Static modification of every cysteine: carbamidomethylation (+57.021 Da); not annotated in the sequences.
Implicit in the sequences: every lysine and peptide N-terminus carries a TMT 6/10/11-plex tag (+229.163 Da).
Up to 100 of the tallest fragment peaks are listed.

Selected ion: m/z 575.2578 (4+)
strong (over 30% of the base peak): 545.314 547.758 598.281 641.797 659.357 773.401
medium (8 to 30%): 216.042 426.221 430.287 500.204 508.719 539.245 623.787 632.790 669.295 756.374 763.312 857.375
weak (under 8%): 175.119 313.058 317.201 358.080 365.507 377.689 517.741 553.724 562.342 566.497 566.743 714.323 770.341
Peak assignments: 175.119 is y1; 317.201 is b1; 365.507 is y9^3; 377.689 is y6^2; 426.221 is y3; 430.287 is b2; 539.245 is y9-NH3^2; 545.314 is b3; 547.758 is y9^2; 598.281 is y10^2; 632.790 is y11-H3PO4^2; 659.357 is b4; 669.295 is int(PNERGD); 714.323 is y12-H3PO4^2; 756.374 is b5-NH3; 763.312 is y12^2; 773.401 is b5
Top hit: SLDNNYS(ph)TPNERGDHNR (50%) / SLDNNY(ph)STPNERGDHNR (30%) / SLDNNYST(ph)PNERGDHNR (15%)
Positional isomers that this scan does not fully resolve.
Source protein: Catenin delta-1 (CTNND1, O60716)
Protein's organism: Homo sapiens

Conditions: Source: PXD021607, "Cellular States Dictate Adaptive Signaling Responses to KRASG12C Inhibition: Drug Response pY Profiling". Sampled organism(s): Homo sapiens. Conditions of this sample: material: KRAS G12C lung cancer cell lines; genotype: KRAS G12C; extract: phosphotyrosine peptide enrichment (anti-pY-1000 and IMAC). Cleavage enzyme: trypsin. The instrument used was Q Exactive.